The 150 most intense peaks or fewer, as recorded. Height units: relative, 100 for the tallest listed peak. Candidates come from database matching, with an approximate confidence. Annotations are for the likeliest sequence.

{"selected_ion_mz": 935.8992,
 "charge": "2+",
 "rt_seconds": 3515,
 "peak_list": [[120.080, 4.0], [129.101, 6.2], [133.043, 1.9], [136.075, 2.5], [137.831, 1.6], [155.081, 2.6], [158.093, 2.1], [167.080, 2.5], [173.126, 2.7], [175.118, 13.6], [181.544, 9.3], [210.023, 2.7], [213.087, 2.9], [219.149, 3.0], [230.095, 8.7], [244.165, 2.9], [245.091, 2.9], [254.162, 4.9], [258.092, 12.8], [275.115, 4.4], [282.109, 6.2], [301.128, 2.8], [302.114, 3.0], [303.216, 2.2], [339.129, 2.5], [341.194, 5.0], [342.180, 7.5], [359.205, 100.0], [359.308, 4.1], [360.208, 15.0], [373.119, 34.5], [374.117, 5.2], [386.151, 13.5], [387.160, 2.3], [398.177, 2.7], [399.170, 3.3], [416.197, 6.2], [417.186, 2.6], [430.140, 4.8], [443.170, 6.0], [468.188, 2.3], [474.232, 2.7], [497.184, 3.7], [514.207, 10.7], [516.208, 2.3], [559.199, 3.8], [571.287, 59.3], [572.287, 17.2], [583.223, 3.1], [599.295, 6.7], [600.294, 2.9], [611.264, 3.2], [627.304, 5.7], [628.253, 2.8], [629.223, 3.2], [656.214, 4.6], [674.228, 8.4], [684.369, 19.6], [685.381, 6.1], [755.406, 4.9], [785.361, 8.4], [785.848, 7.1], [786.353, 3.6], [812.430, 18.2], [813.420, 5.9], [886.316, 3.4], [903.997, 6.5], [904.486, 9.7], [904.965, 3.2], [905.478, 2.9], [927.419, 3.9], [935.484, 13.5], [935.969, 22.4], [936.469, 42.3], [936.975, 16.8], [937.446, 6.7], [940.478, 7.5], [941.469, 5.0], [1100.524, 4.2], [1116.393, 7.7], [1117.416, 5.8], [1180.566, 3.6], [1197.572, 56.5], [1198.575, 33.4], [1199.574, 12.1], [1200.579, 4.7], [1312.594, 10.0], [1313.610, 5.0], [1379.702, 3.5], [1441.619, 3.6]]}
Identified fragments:
120.080	Imm-F
133.043	Imm-C(cam)
155.081	internal-GP
158.093	y1-NH3
175.118	y1
213.087	internal-DP
230.095	internal-PC[+57.0215]-CO
245.091	b2
258.092	internal-PC[+57.0215]
302.114	b3
341.194	y3-H2O
342.180	y3-NH3
359.205	y3
360.208	y3 13C
373.119	internal-PC[+57.0215]D
386.151	internal-PC[+57.0215]Q
399.170	b4
430.140	internal-GPC[+57.0215]D
443.170	internal-PC[+57.0215]QG
474.232	y4
514.207	internal-PC[+57.0215]QGA
559.199	b5
571.287	y5
572.287	y5 13C
599.295	y11++
656.214	b6-H2O
674.228	b6
684.369	y6
755.406	y7
812.430	y8
940.478	y9
1100.524	y10
1116.393	b10
1197.572	y11
1198.575	y11 13C
1199.574	y11 13C2
1200.579	y11 13C3
1312.594	y12
ID: FD[-18.0106]GPC[+57.0215]DPC[+57.0215]QGALPDPSR
Match confidence: high, 85%
PTMs: dehydration on D2, carbamidomethylation on C5 and carbamidomethylation on C8
Formula: C78H115N23O27S2
Calculated mass: 1869.7774 Da
Share of listed intensity explained: 64%
Backbone bonds with an ion: 14 of 16
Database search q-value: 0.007
Measured neutral mass: 1869.784 Da
Residues whose order the peaks leave open: F1-D2, P15-S16

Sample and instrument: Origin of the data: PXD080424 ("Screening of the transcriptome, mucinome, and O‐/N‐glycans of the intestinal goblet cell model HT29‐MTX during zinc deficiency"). This sample is of Homo sapiens origin. Enzyme used for proteolysis: trypsin. Fragment spectra were generated by HCD and measured on Orbitrap Eclipse.